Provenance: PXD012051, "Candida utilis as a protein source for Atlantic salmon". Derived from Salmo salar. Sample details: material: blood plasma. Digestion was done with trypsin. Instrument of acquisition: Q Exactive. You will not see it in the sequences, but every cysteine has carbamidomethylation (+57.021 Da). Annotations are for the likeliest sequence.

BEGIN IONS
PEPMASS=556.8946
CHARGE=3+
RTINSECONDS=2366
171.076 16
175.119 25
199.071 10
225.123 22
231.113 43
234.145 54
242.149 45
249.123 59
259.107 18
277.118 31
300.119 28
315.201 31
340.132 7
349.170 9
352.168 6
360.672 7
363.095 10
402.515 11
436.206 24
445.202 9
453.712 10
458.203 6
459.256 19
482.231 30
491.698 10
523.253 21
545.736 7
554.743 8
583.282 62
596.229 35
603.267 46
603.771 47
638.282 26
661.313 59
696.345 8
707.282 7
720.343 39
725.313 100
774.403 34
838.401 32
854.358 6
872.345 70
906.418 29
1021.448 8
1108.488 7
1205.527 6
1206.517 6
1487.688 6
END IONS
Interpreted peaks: 175.119 (y1+ +R), 482.231 (y4+ +YGS), 583.282 (y5+ +T), 720.343 (y6+ +H), 360.672 (y6++), 906.418 (y7+ +W), 453.712 (y7++), 1021.448 (y8+ +D), 1108.488 (y9+ +S), 554.743 (y9++), 1205.527 (y10+ +P), 603.267 (y10++), 445.202 (y7-NH3++), 545.736 (y9-H2O++), 199.071 (b2-H2O+), 300.119 (internal-PSD), 603.771 (y10++ isotope)
Interpretation: ESSCPSDWHTYGSR
Estimated confidence: almost certain, 99%
Modifications: only the fixed ones
Calculated mass: 1667.6634 Da
Mass error: -0.9 ppm
Intensity explained: 31%
Bonds covered: 8 of 13
Stretches of unproven order: E1-C4, Y11-S13